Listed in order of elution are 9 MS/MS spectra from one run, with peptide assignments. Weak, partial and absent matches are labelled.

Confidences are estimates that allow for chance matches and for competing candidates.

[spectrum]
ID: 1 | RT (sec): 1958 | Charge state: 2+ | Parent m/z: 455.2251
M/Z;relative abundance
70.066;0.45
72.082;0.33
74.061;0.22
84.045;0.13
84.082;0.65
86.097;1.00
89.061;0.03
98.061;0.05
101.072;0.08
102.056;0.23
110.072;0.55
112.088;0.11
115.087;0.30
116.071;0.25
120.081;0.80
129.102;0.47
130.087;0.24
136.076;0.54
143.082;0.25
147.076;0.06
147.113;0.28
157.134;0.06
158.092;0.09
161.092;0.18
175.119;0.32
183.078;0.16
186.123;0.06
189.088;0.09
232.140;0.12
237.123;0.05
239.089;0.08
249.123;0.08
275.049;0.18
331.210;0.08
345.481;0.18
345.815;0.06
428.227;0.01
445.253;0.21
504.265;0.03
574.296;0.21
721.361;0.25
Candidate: STFENVGR (confident)
Monoisotopic mass: 908.4352 Da; Precursor error: +0.5 ppm; Share of listed intensity explained: 36%; Order not shown by the fragments: S1-T2
Assigned peaks:
72.08  V immonium
74.06  T immonium
84.05  E-H2O immonium
102.06  E immonium
112.09  R-NH3 immonium
120.08  F immonium
158.09  y1-NH3
161.09  a2
175.12  y1
189.09  b2
232.14  y2
331.21  y3
428.23  y4-NH3
445.25  y4
574.30  y5
721.36  y6

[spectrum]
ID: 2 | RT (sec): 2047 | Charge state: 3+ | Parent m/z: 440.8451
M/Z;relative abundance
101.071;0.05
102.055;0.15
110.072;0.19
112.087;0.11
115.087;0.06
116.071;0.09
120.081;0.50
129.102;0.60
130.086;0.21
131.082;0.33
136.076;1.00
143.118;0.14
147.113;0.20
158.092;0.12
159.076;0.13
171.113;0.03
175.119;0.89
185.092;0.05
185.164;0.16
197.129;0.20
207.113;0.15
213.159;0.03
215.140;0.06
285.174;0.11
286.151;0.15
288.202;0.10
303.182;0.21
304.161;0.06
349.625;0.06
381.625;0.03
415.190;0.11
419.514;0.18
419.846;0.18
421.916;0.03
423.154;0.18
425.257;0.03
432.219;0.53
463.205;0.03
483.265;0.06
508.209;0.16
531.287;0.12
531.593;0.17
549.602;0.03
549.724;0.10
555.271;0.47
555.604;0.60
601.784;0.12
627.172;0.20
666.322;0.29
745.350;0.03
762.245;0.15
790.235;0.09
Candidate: SAM(ox)PEGYVQER with a calcium ion in place of two protons (+37.947 Da); the site is not settled (probable)
Assigned peaks:
101.07  Q immonium
102.06  E immonium
112.09  R-NH3 immonium
131.08  a2
136.08  Y immonium
158.09  y1-NH3
159.08  b2
175.12  y1
286.15  y2-H2O
304.16  y2
415.19  y3-NH3
419.51  precursor-CH4SO^3
419.85  precursor-CH4SO^3 isotope
432.22  y3
508.21  y8^2
531.29  y4
627.17  b6
762.25  a7
790.24  b7

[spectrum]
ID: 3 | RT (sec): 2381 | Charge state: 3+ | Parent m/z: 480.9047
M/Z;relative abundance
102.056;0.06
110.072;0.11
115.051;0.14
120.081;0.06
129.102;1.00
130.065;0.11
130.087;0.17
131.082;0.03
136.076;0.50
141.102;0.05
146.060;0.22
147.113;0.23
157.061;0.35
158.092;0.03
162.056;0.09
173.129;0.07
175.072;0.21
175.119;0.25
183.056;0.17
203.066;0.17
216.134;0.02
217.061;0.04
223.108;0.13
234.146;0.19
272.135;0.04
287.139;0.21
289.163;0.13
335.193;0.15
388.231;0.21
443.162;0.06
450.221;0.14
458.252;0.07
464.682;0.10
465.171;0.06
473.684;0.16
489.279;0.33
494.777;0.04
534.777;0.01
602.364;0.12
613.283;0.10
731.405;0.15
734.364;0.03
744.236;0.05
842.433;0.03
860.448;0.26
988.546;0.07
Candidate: SDSYKEELTVNR (confident)
Monoisotopic mass: 1439.6892 Da; Precursor error: +2.1 ppm; Share of listed intensity explained: 37%; Order not shown by the fragments: S1-D2, S3-Y4
Assigned peaks:
102.06  E immonium
136.08  Y immonium
158.09  y1-NH3
175.07  a2
175.12  y1
203.07  b2
272.14  y2-NH3
289.16  y2
388.23  y3
489.28  y4
494.78  y8^2
602.36  y5
731.41  y6
842.43  y7-H2O
860.45  y7
988.55  y8

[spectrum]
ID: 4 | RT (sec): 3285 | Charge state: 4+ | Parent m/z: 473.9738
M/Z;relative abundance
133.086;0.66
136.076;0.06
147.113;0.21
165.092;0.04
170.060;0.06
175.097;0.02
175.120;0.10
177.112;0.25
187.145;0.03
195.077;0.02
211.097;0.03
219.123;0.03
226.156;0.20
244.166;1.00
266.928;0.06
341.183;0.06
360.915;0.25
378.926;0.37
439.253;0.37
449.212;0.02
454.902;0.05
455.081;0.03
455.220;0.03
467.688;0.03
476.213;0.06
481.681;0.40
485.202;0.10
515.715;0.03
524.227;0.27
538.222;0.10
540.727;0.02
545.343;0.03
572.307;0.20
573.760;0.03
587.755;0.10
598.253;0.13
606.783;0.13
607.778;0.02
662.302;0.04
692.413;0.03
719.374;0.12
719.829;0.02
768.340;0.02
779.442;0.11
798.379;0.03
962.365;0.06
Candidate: NPKDPEGGEIVFGGVDPK, carrying a calcium ion in place of two protons (+37.947 Da) at an undetermined site (possible)
Assigned peaks:
147.11  y1
195.08  b2-NH3
226.16  y2-H2O
244.17  y2
341.18  y3-H2O
481.68  b9^2
538.22  b10^2
572.31  y6
587.76  b11^2
606.78  y12^2
662.30  y13-H2O^2
719.37  y7
719.83  y14^2
768.34  y15-H2O^2

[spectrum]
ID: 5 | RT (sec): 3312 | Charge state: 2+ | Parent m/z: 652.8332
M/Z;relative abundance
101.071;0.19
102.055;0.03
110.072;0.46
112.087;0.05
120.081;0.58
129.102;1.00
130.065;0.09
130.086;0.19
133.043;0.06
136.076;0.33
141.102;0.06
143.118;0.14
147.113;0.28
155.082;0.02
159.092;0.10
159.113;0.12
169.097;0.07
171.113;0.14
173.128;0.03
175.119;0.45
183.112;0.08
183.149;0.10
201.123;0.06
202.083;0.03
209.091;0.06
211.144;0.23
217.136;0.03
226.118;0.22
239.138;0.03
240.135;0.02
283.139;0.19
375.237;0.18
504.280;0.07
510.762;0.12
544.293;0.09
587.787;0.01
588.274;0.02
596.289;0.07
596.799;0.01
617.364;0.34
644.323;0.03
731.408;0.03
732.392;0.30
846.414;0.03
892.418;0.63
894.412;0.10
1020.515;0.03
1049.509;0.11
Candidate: IGNKC(cam)DLESIR (confident)
Monoisotopic mass: 1303.6554 Da; Precursor error: -2.7 ppm; Share of listed intensity explained: 35%; Order not shown by the fragments: S9-I10
Assigned peaks:
102.06  E immonium
112.09  R-NH3 immonium
133.04  C(cam) immonium
143.12  a2
171.11  b2
175.12  y1
375.24  y3
504.28  y4
510.76  y8^2
587.79  y10-NH3^2
596.29  y10^2
617.36  y5
644.32  precursor-NH3^2
732.39  y6
892.42  y7
1020.52  y8

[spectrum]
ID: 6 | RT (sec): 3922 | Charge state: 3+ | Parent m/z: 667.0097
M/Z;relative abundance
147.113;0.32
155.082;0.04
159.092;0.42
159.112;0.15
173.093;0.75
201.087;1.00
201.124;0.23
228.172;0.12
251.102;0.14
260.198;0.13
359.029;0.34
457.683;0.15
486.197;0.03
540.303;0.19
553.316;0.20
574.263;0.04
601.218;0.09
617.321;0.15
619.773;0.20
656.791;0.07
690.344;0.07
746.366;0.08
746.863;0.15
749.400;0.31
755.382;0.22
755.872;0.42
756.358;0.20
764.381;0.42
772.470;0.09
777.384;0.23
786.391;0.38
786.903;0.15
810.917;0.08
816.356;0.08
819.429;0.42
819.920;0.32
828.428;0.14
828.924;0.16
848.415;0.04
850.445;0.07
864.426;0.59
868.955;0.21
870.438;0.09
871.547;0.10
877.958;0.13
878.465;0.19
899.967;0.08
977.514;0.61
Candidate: AEVKFEGDTLVNRIELK with a calcium ion in place of two protons (+37.947 Da); the site is not settled (probable)
Assigned peaks:
147.11  y1
173.09  a2
201.09  b2
260.20  y2
457.68  b8^2
772.47  y6
777.38  y13-H2O^2
786.39  y13^2
850.45  y14^2
899.97  y15^2

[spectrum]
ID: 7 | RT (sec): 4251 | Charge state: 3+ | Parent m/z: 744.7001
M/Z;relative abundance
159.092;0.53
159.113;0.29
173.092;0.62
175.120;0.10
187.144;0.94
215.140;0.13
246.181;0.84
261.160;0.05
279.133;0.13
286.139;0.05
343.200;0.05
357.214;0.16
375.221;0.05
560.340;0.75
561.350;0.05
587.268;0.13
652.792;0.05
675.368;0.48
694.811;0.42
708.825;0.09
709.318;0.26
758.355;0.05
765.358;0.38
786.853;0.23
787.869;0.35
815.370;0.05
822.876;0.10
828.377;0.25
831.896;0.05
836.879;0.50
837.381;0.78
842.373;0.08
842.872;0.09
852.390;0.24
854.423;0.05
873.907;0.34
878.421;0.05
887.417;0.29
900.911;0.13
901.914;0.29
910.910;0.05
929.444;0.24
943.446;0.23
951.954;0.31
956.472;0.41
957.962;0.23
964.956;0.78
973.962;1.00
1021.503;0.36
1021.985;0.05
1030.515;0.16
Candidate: ATIGVEFQTQSMLIDGKEVK + a calcium ion in place of two protons (+37.947 Da) (site open) (possible)
Assigned peaks:
173.09  b2
187.14  internal TI-CO
215.14  internal TI
246.18  y2
286.14  internal IDG
343.20  b4
357.21  y3-H2O
375.22  y3
560.34  y5
675.37  y6
887.42  y15-NH3^2
929.44  b17^2
964.96  y17-H2O^2
973.96  y17^2
1021.50  y18-H2O^2
1021.99  y18-NH3^2
1030.52  y18^2

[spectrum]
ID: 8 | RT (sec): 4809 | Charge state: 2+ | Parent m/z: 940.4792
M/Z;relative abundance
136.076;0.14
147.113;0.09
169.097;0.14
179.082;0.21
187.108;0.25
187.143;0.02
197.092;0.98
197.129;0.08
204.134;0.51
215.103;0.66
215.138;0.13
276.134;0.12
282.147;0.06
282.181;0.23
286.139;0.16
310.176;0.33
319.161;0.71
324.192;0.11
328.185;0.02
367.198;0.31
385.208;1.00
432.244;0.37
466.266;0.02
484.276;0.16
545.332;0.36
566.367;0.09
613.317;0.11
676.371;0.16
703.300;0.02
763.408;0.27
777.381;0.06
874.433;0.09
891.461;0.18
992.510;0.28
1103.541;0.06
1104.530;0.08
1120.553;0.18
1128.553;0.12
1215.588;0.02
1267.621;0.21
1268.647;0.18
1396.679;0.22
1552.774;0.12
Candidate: (ac)-ATIGVEFQTQSMLIDGK (likely)
Assigned peaks:
147.11  y1
187.11  a2
187.14  internal TI-CO
197.09  b2-H2O
197.13  internal TI-H2O
204.13  y2
215.10  b2
215.14  internal TI
276.13  internal FQ
286.14  internal GVE
310.18  b3-H2O
319.16  y3
328.19  b3
367.20  b4-H2O
385.21  b4
432.24  y4
466.27  b5-H2O
484.28  b5
545.33  y5
613.32  b6
676.37  y6
763.41  y7
874.43  y8-NH3
891.46  y8
992.51  y9
1103.54  y10-NH3
1120.55  y10
1267.62  y11
1396.68  y12
1552.77  y14

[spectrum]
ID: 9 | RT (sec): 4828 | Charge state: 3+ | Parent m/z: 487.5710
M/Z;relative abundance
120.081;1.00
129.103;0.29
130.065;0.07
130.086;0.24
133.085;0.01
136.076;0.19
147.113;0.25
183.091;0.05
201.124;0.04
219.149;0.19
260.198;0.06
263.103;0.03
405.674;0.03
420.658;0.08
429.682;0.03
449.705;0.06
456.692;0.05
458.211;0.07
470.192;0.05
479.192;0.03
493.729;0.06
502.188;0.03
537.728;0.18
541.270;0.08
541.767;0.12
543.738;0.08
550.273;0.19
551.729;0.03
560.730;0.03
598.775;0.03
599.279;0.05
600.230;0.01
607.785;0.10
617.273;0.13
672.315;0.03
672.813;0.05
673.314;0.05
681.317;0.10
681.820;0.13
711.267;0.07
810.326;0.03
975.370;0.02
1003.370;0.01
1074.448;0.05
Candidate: VFDLAPEEYVLK with a calcium ion in place of two protons (+37.947 Da) (unlocalised) (probable)
Assigned peaks:
120.08  F immonium
129.10  y1-H2O
130.09  y1-NH3
136.08  Y immonium
147.11  y1
219.15  a2
260.20  y2
263.10  internal FD
458.21  y7^2
493.73  y8^2
541.27  y9-H2O^2
550.27  y9^2
598.78  y10-H2O^2
599.28  y10-NH3^2
607.79  y10^2
672.32  y11-H2O^2
672.81  y11-NH3^2
673.31  y11-NH3^2 isotope
681.32  y11^2
681.82  y11^2 isotope
810.33  b7

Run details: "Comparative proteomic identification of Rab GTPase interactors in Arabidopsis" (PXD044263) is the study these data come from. The sample is from Arabidopsis thaliana. Experimental condition: strain: Col-0; material: roots; treatment: naphthyl acetic acid; dose: 5 µM; time: 3 days after treatment (17 days growth); medium: 0.3x Murashige and Skoog, 1% sucrose, liquid; extract: anti-GFP co-immunoprecipitation of crosslinked microsomes. Digestion enzyme: trypsin. What were the spectra measured on? Q Exactive.